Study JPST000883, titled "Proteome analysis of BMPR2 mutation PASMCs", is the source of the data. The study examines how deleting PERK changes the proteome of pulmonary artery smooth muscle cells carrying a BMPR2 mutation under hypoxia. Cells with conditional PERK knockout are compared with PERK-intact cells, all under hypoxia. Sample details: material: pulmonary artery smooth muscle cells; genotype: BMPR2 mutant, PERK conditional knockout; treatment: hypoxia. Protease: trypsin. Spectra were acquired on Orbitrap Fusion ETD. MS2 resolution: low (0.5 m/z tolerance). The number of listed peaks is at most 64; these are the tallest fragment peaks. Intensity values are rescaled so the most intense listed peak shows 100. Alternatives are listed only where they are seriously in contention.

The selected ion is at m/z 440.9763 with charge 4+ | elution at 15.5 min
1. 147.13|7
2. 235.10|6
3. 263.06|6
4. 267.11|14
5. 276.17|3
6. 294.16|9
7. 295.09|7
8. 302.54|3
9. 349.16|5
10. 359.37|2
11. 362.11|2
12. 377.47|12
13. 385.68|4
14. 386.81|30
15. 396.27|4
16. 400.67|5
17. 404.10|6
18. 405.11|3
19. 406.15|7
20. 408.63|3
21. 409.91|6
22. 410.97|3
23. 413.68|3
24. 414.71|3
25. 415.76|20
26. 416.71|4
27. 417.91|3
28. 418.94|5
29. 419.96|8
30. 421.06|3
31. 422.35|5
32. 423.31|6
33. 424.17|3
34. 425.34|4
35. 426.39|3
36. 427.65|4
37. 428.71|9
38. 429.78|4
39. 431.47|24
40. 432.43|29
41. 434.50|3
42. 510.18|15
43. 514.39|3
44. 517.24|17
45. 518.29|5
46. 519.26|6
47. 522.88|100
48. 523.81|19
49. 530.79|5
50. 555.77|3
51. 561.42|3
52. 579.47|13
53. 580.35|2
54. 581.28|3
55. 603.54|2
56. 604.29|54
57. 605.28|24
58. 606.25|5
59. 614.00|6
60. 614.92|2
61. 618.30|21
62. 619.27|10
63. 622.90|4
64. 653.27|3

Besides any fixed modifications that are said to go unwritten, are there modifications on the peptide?
None.

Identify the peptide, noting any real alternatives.
SKPMKEDNNLSLQEK
Estimated confidence: 99%

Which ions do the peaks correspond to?
- 147.13: y1
- 276.17: y2
- 404.10: y3
- 517.24: y4
- 604.29: y5
- 522.88: b9 2+
- 579.47: b10 2+
- 386.81: b10 3+
- 415.76: b11 3+
- 518.29: y4 M+1
- 605.28: y5 M+1

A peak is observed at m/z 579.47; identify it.
What appears at m/z 579.47 is b10 2+, namely the first 10 residues (SKPMKEDNNL), charge 2+.

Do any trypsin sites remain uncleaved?
The sequence shows 1: after K5.